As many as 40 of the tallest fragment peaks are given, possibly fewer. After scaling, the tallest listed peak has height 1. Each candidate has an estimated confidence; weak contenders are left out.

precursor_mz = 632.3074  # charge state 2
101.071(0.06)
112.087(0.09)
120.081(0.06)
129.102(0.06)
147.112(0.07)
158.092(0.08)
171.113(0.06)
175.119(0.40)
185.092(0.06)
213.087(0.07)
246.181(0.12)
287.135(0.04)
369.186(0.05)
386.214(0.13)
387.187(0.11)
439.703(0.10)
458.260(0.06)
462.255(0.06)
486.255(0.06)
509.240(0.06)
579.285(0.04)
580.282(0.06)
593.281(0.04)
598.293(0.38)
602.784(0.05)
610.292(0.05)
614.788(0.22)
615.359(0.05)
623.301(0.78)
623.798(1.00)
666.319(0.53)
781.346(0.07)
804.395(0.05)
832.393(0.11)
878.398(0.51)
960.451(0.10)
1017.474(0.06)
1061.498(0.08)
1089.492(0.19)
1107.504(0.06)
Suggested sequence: QTRPDSFQER, 99%
PTMs: none; Formula: C52H82N18O19; Monoisotopic mass: 1262.6004 Da; Precursor mass error: -0.1 ppm; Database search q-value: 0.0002; Source protein: Myopalladin (MYPN, Q86TC9); Protein positions: 622-631; Organism: Homo sapiens; Observed mass: 1262.600 Da; Residues the ladder does not order: Q1-R3
Ion assignments: 101.071 a1, 112.087 immonium R-NH3, 120.081 immonium F, 158.092 y1-NH3, 175.119 y1, 213.087 b2-NH3, 287.135 y2-NH3, 369.186 b3-NH3, 386.214 b3, 439.703 y7^2, 509.240 y8-NH3^2, 579.285 y4, 580.282 b5-H2O, 598.293 b5, 623.301 precursor-H2O^2, 623.798 precursor-NH3^2, 666.319 y5, 781.346 y6, 804.395 a7, 832.393 b7, 878.398 y7, 960.451 b8, 1017.474 y8-NH3, 1061.498 a9, 1089.492 b9

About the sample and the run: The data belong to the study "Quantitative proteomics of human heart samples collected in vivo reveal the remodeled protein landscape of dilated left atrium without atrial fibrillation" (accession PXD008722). Organism(s): Homo sapiens. Recorded for this sample: material: right atrium biopsy; clinical group: mitral valve regurgitation; fraction: 11. Enzyme used for proteolysis: trypsin. Fragmentation was carried out by HCD, with Q Exactive as the instrument.